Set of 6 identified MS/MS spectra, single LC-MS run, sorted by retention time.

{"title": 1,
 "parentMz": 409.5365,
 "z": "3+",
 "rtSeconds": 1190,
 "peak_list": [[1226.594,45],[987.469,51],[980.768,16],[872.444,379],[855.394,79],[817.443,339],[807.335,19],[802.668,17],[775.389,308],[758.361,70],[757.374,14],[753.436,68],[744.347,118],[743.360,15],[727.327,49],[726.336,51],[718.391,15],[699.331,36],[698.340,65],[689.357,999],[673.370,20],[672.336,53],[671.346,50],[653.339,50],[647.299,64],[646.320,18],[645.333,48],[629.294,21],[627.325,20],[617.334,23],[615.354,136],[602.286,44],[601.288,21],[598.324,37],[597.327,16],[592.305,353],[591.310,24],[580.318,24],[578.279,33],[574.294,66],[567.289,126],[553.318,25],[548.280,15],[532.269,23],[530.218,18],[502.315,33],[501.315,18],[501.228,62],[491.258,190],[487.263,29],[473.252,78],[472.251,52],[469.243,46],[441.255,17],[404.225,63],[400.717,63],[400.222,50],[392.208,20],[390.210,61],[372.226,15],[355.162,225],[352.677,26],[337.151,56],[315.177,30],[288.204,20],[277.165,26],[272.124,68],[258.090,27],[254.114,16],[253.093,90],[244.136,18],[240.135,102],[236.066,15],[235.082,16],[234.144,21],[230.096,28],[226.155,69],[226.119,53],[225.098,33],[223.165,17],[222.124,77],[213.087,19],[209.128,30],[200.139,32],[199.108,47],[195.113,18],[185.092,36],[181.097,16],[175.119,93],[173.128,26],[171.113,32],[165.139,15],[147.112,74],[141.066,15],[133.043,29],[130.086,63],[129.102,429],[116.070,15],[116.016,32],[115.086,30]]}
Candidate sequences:
1. (pyro)-QKDPC(cam)SRPQK	99%
Marked peaks: 129.102 = y1-H2O | 130.086 = y1-NH3 | 133.043 = C(cam) immonium | 147.112 = y1 | 222.124 = b2-H2O | 240.135 = b2 | 337.151 = b3-H2O | 355.162 = b3 | 372.226 = y3 | 501.228 = internal PC(cam)SR | 598.324 = y5-NH3 | 615.354 = y5 | 726.336 = internal PC(cam)SRPQ | 757.374 = y6-H2O | 758.361 = y6-NH3 | 775.389 = y6 | 872.444 = y7 | 987.469 = y8 | 1226.594 = parent
Looks chimeric with: KPTTGTGR/2 at m/z 409.23, with 175.119 = y1 | 226.155 = b2 | 390.210 = y4 | 491.258 = y5 | 592.305 = y6 | 689.357 = y7

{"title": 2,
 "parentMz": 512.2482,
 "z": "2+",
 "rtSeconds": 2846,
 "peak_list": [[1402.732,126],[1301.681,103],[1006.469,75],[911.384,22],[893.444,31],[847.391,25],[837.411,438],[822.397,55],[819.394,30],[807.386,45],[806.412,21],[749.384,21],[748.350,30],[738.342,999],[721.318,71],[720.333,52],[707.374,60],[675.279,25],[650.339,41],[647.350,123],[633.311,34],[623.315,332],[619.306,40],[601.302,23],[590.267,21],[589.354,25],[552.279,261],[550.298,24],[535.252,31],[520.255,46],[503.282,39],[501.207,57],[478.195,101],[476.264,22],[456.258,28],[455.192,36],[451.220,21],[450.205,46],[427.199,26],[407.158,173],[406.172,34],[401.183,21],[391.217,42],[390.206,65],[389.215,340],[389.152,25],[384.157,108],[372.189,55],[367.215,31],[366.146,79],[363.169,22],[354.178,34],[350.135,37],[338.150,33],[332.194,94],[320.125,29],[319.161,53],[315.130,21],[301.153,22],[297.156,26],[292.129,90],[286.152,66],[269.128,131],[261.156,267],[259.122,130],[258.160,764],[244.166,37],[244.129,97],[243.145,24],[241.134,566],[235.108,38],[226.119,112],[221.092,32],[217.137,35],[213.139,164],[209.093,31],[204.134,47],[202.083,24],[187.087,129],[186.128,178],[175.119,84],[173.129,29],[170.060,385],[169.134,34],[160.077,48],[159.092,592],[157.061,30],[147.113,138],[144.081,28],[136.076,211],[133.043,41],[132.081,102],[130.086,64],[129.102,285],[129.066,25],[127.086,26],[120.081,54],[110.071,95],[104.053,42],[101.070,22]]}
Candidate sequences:
1. WVDAYGANK	99%
Marked peaks: 101.070 = internal GA-CO | 129.066 = internal GA | 129.102 = y1-H2O | 130.086 = y1-NH3 | 136.076 = Y immonium | 147.113 = y1 | 159.092 = W immonium | 221.092 = internal YG | 235.108 = internal AY | 243.145 = y2-H2O | 244.129 = y2-NH3 | 258.160 = a2 | 261.156 = y2 | 286.152 = b2 | 292.129 = internal AYG | 332.194 = y3 | 350.135 = internal DAY | 363.169 = internal AYGA | 372.189 = y4-NH3 | 389.215 = y4 | 401.183 = b3 | 406.172 = internal YGAN | 407.158 = internal DAYG | 535.252 = y5-NH3 | 552.279 = y5 | 623.315 = y6 | 720.333 = y7-H2O | 721.318 = y7-NH3 | 738.342 = y7 | 819.394 = y8-H2O | 837.411 = y8

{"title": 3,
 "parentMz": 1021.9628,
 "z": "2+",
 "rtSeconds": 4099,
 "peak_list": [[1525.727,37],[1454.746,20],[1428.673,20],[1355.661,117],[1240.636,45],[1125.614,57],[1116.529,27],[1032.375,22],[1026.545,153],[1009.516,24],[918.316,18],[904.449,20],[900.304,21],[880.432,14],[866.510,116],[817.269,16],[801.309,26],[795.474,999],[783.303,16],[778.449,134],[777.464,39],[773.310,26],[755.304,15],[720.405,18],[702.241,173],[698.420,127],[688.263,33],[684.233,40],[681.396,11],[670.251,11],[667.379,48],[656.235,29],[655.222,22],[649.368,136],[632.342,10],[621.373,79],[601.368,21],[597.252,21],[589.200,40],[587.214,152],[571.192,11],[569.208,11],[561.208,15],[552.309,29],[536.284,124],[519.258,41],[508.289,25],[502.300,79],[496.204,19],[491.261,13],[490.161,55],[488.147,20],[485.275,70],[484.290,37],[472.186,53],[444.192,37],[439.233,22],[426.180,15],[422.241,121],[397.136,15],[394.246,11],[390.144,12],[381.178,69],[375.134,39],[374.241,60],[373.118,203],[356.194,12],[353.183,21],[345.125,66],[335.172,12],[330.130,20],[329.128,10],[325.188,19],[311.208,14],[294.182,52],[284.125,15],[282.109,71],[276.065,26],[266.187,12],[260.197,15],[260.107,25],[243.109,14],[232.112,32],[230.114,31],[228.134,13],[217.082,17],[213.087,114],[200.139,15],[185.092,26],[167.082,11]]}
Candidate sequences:
1. TDPDC(cam)VDDVC(cam)APPVQNIK	99%
Marked peaks: 185.092 = internal DP-CO | 200.139 = internal VQ-CO | 213.087 = internal DP | 217.082 = b2 | 228.134 = internal VQ | 232.112 = internal C(cam)V-CO | 243.109 = internal QN | 260.107 = internal C(cam)V | 260.197 = y2 | 276.065 = internal DC(cam) | 294.182 = internal PPV | 325.188 = internal PVQ | 329.128 = internal C(cam)AP | 330.130 = internal VDD | 356.194 = internal QNI | 373.118 = internal PDC(cam) | 374.241 = y3 | 375.134 = internal DC(cam)V | 422.241 = internal PPVQ | 426.180 = internal C(cam)APP | 439.233 = internal PVQN | 472.186 = internal PDC(cam)V | 484.290 = y4-H2O | 485.275 = y4-NH3 | 488.147 = internal DPDC(cam) | 490.161 = internal DC(cam)VD | 502.300 = y4 | 536.284 = internal PPVQN | 587.214 = internal PDC(cam)VD | 601.368 = y5 | 649.368 = internal PPVQNI | 670.251 = b6-H2O | 681.396 = y6-NH3 | 688.263 = b6 | 698.420 = y6 | 702.241 = internal PDC(cam)VDD | 778.449 = y7-NH3 | 795.474 = y7 | 866.510 = y8 | 900.304 = b8-H2O | 918.316 = b8 | 1009.516 = y9-NH3 | 1026.545 = y9 | 1125.614 = y10 | 1240.636 = y11 | 1355.661 = y12 | 1454.746 = y13

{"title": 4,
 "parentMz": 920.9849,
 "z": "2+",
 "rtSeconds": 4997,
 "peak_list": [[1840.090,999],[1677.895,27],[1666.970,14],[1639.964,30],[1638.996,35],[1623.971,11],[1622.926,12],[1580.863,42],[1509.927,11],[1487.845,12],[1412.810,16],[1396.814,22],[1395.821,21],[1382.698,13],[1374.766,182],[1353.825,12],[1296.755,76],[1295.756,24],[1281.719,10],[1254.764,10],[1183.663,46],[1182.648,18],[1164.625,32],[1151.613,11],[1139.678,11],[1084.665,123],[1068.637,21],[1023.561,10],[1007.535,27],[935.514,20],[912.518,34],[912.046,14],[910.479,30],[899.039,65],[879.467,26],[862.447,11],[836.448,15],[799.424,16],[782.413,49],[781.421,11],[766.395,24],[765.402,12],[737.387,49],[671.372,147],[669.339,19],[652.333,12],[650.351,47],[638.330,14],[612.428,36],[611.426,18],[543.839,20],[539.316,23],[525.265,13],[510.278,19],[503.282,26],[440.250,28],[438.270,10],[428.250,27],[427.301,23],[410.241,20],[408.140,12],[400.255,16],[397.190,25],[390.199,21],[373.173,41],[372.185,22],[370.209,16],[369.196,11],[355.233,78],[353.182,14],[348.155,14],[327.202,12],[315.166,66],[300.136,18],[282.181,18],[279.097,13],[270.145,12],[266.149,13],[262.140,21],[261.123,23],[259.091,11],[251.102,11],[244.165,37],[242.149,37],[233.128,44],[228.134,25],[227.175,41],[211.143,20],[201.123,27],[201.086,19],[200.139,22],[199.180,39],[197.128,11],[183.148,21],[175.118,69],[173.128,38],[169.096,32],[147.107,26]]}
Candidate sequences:
1. YPPAMLQQLQPAIQDK	90%
Marked peaks: 233.128 = a2 | 261.123 = b2 | 262.140 = y2 | 372.185 = y3-H2O | 373.173 = y3-NH3 | 390.199 = y3 | 503.282 = y4 | 671.372 = y6 | 781.421 = y7-H2O | 782.413 = y7-NH3 | 799.424 = y7 | 912.518 = y8 | 1151.613 = y10-NH3 | 1281.719 = y11 | 1580.863 = y14 | 1677.895 = y15
Looks chimeric with: LLQIPITQVVSPDYKK/2 at m/z 921.54, with 227.175 = b2 | 355.233 = b3 | 438.270 = y3 | 650.351 = y5 | 737.387 = y6 | 836.448 = y7 | 935.514 = y8 | 1164.625 = y10 | 1374.766 = y12 | 1487.845 = y13

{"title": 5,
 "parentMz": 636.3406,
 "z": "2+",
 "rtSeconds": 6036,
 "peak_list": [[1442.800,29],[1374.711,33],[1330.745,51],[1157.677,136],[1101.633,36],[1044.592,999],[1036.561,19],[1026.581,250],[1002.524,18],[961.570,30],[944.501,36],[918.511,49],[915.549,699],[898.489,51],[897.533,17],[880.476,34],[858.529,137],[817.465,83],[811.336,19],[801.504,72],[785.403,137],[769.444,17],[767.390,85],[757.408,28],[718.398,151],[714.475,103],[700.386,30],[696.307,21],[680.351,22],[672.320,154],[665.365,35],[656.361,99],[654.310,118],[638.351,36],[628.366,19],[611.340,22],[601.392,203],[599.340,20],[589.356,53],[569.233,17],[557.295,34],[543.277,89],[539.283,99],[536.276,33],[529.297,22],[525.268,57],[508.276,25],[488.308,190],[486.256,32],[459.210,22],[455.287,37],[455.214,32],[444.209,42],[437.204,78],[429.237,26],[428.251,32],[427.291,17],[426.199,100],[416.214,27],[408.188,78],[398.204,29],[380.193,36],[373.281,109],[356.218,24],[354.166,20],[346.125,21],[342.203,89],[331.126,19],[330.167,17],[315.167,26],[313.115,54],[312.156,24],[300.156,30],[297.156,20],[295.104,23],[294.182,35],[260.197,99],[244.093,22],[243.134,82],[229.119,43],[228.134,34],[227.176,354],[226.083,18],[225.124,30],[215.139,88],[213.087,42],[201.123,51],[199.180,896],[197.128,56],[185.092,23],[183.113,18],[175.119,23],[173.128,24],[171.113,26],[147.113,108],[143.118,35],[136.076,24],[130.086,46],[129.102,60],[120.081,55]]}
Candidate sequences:
1. (pyro)-QLETVESELIK	90%
Marked peaks: 129.102 = y1-H2O | 130.086 = y1-NH3 | 147.113 = y1 | 197.128 = a2 | 225.124 = b2 | 260.197 = y2 | 354.166 = b3 | 373.281 = y3 | 437.204 = b4-H2O | 455.214 = b4 | 536.276 = b5-H2O | 589.356 = y5 | 700.386 = y6-H2O | 718.398 = y6 | 817.465 = y7 | 918.511 = y8
Looks chimeric with: LLEGGSLLDIIK/2 at m/z 635.88, with 227.176 = b2 | 356.218 = b3 | 488.308 = y4 | 557.295 = b6 | 601.392 = y5 | 714.475 = y6 | 801.504 = y7 | 858.529 = y8 | 898.489 = b9 | 915.549 = y9 | 1044.592 = y10 | 1157.677 = y11

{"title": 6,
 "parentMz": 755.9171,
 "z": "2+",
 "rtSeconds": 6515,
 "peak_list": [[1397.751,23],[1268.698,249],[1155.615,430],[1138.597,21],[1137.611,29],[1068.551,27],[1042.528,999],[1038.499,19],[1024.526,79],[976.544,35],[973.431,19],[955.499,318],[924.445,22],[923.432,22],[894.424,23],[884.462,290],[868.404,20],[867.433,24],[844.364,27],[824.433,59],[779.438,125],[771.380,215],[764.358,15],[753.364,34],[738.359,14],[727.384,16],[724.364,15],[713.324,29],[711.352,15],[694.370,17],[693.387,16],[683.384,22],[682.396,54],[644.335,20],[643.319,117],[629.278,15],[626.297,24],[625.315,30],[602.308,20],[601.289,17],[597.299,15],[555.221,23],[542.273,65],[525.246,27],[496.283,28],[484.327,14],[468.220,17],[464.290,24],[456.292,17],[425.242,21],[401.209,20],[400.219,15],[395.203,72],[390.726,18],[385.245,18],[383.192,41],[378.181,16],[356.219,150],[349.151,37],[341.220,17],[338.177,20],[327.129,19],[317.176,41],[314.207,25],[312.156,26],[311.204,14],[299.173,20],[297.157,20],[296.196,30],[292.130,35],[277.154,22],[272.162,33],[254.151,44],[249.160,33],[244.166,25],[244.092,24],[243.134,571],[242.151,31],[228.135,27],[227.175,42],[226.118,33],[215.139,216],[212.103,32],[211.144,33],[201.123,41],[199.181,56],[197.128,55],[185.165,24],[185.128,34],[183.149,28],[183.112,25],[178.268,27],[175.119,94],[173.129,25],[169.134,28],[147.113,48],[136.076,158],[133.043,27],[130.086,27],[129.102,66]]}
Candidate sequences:
1. LELLSALQTFGYR	99%
Marked peaks: 136.076 = Y immonium | 173.129 = internal LS-CO | 175.119 = y1 | 183.112 = internal LS-H2O | 185.128 = internal AL | 199.181 = internal LL-CO | 201.123 = internal LS | 215.139 = a2 | 227.175 = internal LL | 242.151 = internal LQ | 243.134 = b2 | 254.151 = internal LSA-H2O | 272.162 = internal LSA | 296.196 = internal LLS-H2O | 314.207 = internal LLS | 356.219 = b3 | 378.181 = y3-NH3 | 385.245 = internal LLSA | 395.203 = y3 | 400.219 = internal SALQ | 525.246 = y4-NH3 | 542.273 = y4 | 625.315 = y5-H2O | 626.297 = y5-NH3 | 643.319 = y5 | 753.364 = y6-H2O | 771.380 = y6 | 867.433 = y7-NH3 | 884.462 = y7 | 955.499 = y8 | 1024.526 = y9-H2O | 1042.528 = y9 | 1137.611 = y10-H2O | 1138.597 = y10-NH3 | 1155.615 = y10 | 1268.698 = y11 | 1397.751 = y12

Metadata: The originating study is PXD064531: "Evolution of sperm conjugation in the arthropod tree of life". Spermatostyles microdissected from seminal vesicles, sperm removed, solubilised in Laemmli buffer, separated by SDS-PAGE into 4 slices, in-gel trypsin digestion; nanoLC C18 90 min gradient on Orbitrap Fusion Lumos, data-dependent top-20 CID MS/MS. Sample details: organism: Cuerna striata; material: spermatostyles (pooled from several males); extract: SDS-PAGE gel slice, in-gel tryptic digest; fraction: gel slice 3. enzyme=trypsin. The mass spectrometer used for acquisition was Orbitrap Fusion Lumos.